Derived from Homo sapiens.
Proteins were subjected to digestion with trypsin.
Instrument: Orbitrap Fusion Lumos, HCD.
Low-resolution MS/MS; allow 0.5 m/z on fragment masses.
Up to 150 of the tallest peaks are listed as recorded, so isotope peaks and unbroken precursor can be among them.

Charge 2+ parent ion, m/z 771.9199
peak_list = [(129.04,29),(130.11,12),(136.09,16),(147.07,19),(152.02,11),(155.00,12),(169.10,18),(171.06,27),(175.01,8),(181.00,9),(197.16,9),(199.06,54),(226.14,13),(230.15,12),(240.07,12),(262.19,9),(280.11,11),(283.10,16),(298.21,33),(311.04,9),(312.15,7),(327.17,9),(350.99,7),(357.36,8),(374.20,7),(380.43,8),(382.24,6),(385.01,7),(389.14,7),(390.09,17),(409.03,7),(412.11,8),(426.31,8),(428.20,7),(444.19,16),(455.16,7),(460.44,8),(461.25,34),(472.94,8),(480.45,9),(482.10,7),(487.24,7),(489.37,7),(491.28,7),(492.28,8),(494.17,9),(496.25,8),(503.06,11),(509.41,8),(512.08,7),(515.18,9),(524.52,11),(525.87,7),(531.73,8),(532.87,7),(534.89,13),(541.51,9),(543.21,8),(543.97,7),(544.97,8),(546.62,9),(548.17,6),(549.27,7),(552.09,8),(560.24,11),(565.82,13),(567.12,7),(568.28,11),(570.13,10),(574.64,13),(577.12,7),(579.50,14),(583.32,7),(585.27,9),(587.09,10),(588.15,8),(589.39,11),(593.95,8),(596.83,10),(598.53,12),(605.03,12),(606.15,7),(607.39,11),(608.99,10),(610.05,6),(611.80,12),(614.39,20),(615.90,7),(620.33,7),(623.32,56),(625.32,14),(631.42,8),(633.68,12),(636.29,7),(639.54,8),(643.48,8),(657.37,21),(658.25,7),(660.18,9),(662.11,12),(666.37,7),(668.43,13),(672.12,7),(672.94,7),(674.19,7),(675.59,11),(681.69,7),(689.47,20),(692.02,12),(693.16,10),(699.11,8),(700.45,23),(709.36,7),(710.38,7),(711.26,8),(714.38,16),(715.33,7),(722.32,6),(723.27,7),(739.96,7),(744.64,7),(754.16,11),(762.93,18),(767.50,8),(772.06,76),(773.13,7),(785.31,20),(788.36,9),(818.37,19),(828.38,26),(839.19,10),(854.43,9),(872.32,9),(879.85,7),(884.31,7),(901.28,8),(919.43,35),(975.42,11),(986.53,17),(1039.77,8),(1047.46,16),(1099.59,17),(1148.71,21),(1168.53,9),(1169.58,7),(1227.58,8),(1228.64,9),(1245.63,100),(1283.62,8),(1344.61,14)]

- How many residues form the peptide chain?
  14 residues long.

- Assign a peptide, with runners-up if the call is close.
  TPVPTKTEEVSNLK
Confidence: 99%

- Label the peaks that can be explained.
  129.04 (y1-H2O), 147.07 (y1), 171.06 (a2), 181.00 (b2-H2O), 199.06 (b2), 280.11 (b3-H2O), 298.21 (b3), 374.20 (y3), 444.19 (y4-NH3), 461.25 (y4), 496.25 (b5), 560.24 (y5), 607.39 (b6-NH3), 623.32 (y11^2), 689.47 (y6), 762.93 (parent-H2O^2), 818.37 (y7), 854.43 (b8), 919.43 (y8), 1047.46 (y9), 1148.71 (y10), 1169.58 (b11), 1227.58 (y11-H2O), 1228.64 (y11-NH3), 1245.63 (y11), 1283.62 (b12), 1344.61 (y12)

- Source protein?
  La-related protein 1 (LARP1, Q6PKG0), residues 526 to 539.

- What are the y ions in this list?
  y1, y3, y4, y5, y6, y7, y8, y9, y10, y11 and y12.